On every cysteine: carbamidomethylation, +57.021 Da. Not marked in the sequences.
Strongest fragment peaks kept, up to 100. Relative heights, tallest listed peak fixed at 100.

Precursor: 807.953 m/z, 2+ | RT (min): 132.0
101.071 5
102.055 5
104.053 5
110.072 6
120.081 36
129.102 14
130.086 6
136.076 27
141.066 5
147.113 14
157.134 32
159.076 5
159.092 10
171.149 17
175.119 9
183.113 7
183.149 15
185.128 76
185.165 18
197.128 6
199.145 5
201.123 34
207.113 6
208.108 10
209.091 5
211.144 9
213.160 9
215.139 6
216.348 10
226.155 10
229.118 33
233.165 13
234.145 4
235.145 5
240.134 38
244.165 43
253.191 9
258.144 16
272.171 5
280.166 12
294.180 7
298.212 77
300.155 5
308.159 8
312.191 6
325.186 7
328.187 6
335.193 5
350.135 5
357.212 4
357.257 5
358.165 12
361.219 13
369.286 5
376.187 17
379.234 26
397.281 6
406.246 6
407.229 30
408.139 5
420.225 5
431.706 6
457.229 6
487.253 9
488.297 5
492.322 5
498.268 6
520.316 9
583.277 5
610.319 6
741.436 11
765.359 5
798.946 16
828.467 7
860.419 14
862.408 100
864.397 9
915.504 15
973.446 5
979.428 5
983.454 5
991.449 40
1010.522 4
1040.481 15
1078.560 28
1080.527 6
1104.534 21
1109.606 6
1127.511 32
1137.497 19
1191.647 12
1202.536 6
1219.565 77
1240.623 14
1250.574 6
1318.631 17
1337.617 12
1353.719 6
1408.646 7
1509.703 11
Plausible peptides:
* QPVVIYSSPGVMLPK, high
PTMs: none
Elemental formula: C75H123N17O20S
Explained intensity: 23%
Bond coverage: 10 of 14
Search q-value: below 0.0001
From protein: Carnitine O-acetyltransferase (CRAT, P43155)
Protein's organism: Homo sapiens
Stretches of unproven order: Q1-V3, P9-V11
Annotation:
244.165	y2
407.229	b4-NH3
1078.560	y10
136.076	imm(Y)
798.946	precursor-H2O++
915.504	y9
147.113	y1
129.102	y1-H2O
1240.623	b12-H2O
1191.647	y11
741.436	y7
226.155	y2-H2O
208.108	b2-H2O
520.316	b5-NH3
308.159	b3-NH3
325.186	b3
828.467	y8
1109.606	b11-H2O
1353.719	b13-H2O
406.246	b4-H2O
130.086	y1-NH3
104.053	imm(M)
357.257	y3
209.091	b2-NH3
101.071	a1
488.297	y4
1010.522	b10-H2O
Probable second peptide in the scan: AILVDLEPGTMDSVR (2+), giving y1 175.119, b2 185.128, b3 298.212, y3 361.219, b4 397.281, y7 765.359, y8 862.408, y9 991.449, y10 1104.534, y11 1219.565, y12 1318.631

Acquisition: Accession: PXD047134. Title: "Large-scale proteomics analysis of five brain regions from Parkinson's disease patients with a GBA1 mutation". Sample origin: Homo sapiens. Sample details: material: brain tissue; clinical group: idiopathic Parkinson's disease. Proteins were cut into peptides with trypsin. Spectra from Q Exactive HF, fragmentation method HCD.